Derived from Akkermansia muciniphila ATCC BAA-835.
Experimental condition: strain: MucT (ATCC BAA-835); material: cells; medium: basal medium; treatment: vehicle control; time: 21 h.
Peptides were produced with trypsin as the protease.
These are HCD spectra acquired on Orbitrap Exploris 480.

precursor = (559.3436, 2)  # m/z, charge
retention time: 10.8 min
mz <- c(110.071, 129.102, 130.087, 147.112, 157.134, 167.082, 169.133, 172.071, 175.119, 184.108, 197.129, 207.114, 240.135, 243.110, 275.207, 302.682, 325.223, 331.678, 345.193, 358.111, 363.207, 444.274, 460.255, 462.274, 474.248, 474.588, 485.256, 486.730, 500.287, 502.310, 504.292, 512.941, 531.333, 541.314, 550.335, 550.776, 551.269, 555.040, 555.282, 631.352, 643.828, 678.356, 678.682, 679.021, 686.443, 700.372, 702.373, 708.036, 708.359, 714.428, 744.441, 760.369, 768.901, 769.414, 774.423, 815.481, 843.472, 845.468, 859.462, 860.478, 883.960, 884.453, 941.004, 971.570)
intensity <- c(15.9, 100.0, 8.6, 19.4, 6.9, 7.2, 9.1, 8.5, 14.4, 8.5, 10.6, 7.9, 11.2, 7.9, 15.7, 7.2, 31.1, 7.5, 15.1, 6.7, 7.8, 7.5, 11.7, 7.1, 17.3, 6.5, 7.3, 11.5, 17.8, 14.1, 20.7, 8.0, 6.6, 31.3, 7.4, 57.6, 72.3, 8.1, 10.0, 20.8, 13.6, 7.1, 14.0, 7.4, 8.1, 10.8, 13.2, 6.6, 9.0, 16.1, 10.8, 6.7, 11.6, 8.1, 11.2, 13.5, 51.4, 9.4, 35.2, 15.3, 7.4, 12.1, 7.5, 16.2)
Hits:
* RYLAPLEKK: 0.90
Molecular formula: C52H88N14O13
Theoretical neutral mass: 1116.6655 Da
Precursor error: +6.4 ppm
Matched intensity: 27%
Bonds covered: 4 of 8
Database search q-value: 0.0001
Taxon: Akkermansia muciniphila
Residues the ladder does not order: R1-A4, P5-L6
Fragment assignments: y1-H2O (129.102) | y1-NH3 (130.087) | y1 (147.112) | y2 (275.207) | b4 (504.292) | precursor-H2O++ (550.335) | b6 (714.428) | a7 (815.481) | b7 (843.472) | b8 (971.570)